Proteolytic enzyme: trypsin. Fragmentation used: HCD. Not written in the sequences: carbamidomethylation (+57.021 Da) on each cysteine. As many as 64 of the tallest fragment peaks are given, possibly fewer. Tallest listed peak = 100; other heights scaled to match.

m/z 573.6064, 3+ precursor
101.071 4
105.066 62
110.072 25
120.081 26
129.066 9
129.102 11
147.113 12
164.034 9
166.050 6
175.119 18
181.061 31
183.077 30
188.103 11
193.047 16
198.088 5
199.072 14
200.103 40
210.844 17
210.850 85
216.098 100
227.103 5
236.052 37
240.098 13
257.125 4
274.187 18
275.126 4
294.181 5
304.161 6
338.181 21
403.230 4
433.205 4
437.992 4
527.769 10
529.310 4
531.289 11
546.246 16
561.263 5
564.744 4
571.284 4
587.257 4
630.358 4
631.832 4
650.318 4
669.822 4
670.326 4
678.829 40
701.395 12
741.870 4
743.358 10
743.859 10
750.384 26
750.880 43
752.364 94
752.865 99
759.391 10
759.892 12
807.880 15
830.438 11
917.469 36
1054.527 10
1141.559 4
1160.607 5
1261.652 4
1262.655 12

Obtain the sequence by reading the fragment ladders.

The precursor sits at m/z 573.6064 with charge 3+, so the neutral mass is 1717.797 Da.

y ladder, starting at 19.018 for water plus a proton, read from the C-terminus:
y1 175.119: +156.101 = R
y2 274.187: +99.068 = V
y3 403.230: +129.043 = E
y4 531.289: +128.059 = Q
y5 630.358: +99.069 = V
y6 701.395: +71.037 = A
y7 830.438: +129.043 = E
y8 917.469: +87.031 = S
y9 1054.527: +137.058 = H
y10 1141.559: +87.032 = S
How far from the last y ion to MH+? 577.25 = an open gap

Reading, N- to C-terminus: <577.25>SHSEAVQEVR (unresolved stretches are given as masses).

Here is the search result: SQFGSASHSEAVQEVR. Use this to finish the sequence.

SQFGSA accounts for the 577.25 gap (calc. 577.250).
The peptide's calculated mass is 1717.802 Da.

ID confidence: 99%
Annotation: Q immonium 101.071 | H immonium 110.072 | F immonium 120.081 | y1 175.119 | a2 188.103 | b2-18 198.088 | b2-17 199.072 | b2 216.098 | y2 274.187 | y3 403.230 | y9^2 527.769 | y4 531.289 | y10^2 571.284 | y5 630.358 | y12^2 650.318 | y13-18^2 669.822 | y13-18^2 M+1 670.326 | y13^2 678.829 | y6 701.395 | y14-18^2 743.358 | y14-18^2 M+1 743.859 | y14^2 752.364 | y14^2 M+1 752.865 | y15-17^2 807.880 | y7 830.438 | y8 917.469 | y9 1054.527 | y10 1141.559